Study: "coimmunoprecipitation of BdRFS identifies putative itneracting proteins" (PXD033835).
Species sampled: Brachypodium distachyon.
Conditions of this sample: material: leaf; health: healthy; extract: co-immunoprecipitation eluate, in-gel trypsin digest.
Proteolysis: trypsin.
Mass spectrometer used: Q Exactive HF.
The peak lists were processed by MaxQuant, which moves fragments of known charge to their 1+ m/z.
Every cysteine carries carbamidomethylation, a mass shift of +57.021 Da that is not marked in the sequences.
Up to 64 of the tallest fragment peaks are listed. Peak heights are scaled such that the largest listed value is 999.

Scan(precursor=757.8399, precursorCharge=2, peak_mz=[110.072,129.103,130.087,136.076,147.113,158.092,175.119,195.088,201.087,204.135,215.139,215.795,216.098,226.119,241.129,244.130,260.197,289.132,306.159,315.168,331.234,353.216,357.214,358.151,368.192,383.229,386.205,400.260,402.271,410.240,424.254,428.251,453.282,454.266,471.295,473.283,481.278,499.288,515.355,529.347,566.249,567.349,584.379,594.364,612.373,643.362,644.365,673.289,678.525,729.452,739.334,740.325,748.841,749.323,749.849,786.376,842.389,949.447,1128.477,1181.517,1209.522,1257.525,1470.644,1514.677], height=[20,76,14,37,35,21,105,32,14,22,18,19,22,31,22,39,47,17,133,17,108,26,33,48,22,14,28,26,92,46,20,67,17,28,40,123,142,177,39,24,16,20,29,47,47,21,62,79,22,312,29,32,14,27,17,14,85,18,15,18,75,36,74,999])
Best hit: TREGNDLYMEMR
Estimated confidence: secure, 99%
Molecular formula: C61H99N19O22S2
Bond coverage: 7 of 11
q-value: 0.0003
Observed mass: 1513.665 Da
Stretches of unproven order: T1-R2, G4-D6, M9-E10
Ions assigned: parent 1514.68, y2 306.16, y1 175.12, y6 842.39, b6 673.29, b10 1209.52, imm(Y) 136.08, y10 1257.53, parent-NH3++ 749.32, b2-NH3 241.13, y1-NH3 158.09, b8 949.45, y2-NH3 289.13, y4 566.25, y9 1128.48, parent-H2O++ 748.84, b7 786.38